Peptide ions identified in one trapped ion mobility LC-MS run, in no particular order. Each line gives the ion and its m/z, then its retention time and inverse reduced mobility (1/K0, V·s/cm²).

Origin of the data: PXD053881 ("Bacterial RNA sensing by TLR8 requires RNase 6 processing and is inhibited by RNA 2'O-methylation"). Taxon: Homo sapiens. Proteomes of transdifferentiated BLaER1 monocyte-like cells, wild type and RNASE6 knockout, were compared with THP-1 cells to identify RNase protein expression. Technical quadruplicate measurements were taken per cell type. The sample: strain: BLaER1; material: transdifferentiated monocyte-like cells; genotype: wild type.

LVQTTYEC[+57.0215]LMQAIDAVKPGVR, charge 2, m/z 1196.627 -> 1/K0 1.392, RT 85.3 min
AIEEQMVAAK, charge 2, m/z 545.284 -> 1/K0 0.865, RT 21.7 min
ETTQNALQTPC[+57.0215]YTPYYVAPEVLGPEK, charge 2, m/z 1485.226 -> 1/K0 1.386, RT 78.1 min
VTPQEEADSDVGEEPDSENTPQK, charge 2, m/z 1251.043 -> 1/K0 1.257, RT 28.7 min
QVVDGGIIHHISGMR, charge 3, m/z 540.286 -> 1/K0 0.836, RT 42.6 min
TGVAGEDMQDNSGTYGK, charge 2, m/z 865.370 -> 1/K0 1.043, RT 20.7 min
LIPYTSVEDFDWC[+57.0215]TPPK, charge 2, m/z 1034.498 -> 1/K0 1.149, RT 81.4 min
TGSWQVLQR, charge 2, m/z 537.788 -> 1/K0 0.835, RT 36.9 min
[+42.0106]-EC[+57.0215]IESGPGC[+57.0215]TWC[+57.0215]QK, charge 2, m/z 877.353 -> 1/K0 1.044, RT 44.2 min
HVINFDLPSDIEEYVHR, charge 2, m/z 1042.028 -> 1/K0 1.195, RT 77.8 min
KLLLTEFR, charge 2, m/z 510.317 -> 1/K0 0.862, RT 42.7 min
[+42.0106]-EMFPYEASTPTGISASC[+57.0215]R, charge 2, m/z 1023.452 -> 1/K0 1.149, RT 71.9 min
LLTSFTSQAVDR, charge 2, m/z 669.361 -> 1/K0 0.988, RT 48.0 min
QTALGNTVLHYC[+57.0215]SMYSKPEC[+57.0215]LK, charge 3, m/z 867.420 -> 1/K0 1.024, RT 59.5 min
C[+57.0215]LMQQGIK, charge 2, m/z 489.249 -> 1/K0 0.840, RT 19.0 min
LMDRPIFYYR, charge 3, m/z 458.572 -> 1/K0 0.783, RT 52.1 min
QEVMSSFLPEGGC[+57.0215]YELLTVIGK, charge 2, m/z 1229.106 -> 1/K0 1.303, RT 90.0 min
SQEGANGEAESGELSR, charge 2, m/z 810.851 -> 1/K0 0.987, RT 11.5 min
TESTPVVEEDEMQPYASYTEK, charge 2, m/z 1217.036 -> 1/K0 1.258, RT 58.1 min
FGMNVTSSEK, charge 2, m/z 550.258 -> 1/K0 0.878, RT 24.4 min
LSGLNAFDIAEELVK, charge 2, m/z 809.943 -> 1/K0 1.103, RT 89.9 min
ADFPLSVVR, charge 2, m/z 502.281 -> 1/K0 0.805, RT 58.4 min
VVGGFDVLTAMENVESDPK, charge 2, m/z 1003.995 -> 1/K0 1.204, RT 85.6 min
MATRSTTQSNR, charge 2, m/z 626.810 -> 1/K0 0.904, RT 6.2 min
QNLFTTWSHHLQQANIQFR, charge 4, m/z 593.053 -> 1/K0 0.864, RT 73.8 min
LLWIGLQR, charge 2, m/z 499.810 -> 1/K0 0.826, RT 71.7 min
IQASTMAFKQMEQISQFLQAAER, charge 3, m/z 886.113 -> 1/K0 0.973, RT 89.6 min
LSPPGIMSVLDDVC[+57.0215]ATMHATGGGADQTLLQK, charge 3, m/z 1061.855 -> 1/K0 1.039, RT 91.5 min
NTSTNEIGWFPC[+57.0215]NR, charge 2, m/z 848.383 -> 1/K0 1.047, RT 58.1 min
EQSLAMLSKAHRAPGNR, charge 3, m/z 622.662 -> 1/K0 0.863, RT 44.2 min